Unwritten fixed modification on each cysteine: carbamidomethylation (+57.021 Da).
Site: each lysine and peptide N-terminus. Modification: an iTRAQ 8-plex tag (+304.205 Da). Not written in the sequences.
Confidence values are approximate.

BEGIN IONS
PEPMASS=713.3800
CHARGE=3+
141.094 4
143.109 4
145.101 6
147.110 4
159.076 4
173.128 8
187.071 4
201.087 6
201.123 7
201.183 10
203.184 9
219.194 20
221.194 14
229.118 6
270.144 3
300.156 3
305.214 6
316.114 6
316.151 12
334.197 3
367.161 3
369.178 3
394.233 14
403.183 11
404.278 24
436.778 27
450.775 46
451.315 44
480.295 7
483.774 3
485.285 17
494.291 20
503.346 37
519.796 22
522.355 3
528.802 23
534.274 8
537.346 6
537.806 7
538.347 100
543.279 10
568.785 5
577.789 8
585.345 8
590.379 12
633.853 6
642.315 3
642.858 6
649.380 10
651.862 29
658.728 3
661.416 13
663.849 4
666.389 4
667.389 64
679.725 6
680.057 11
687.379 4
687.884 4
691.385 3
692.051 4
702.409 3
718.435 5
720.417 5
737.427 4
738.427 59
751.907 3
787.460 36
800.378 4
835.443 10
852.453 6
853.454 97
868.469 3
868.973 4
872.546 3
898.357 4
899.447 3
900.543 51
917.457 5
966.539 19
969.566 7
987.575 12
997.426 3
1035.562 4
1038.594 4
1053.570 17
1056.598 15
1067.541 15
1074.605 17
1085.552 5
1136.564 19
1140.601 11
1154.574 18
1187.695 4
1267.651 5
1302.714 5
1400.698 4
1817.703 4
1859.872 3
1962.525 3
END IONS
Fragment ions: 451.315: y1+ +K, 538.347: y2+ +S, 667.389: y3+ +E, 334.197: y3++, 738.427: y4+ +A, 853.454: y5+ +D, 966.539: y6+ +L, 483.774: y6++, 1053.570: y7+ +S, 1140.601: y8+ +S, 404.278: b1+ +V, 503.346: b2+ +V, 590.379: b3+ +S, 661.416: b4+ +A, 718.435: b5+ +G, 1085.552: b8+ +S(+79.97)LS, 1400.698: b11+ +SLD, 649.380: y3-H2O+, 720.417: y4-H2O+, 835.443: y5-H2O+, 1035.562: y7-H2O+, 787.460: b6-H3PO4+, 900.543: b7-H3PO4+, 987.575: b8-H3PO4+, 1067.541: b8-H2O+, 1074.605: b9-H3PO4+, 1154.574: b9-H2O+, 1187.695: b10-H3PO4+, 1267.651: b10-H2O+, 1302.714: b11-H3PO4+, 159.076: int(SA), 173.128: int(LS-CO), 187.071: int(DA), 201.087: int(AE), 201.123: int(LS), 229.118: int(LD), 300.156: int(LDA), 316.114: int(DAE), 316.151: int(SLD), 403.183: int(SSLD), 305.214: cleaved tag
Likeliest peptide: VVSAGS(+79.97)LSSLDAESK
Probability correct: 0.99
Modified residues: phosphorylation on S6
Elemental formula: C74[13C]14H153N22[15N]2O34P
Monoisotopic mass: 2137.1129 Da
Bond coverage: 13 of 14
Observed mass: 2137.118 Da
Residues the ladder does not order: S6-L7

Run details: Taxonomy: Phaeodactylum tricornutum. Sample conditions: material: cells; fraction: fraction 2. Instrument for these spectra: LTQ Orbitrap Velos.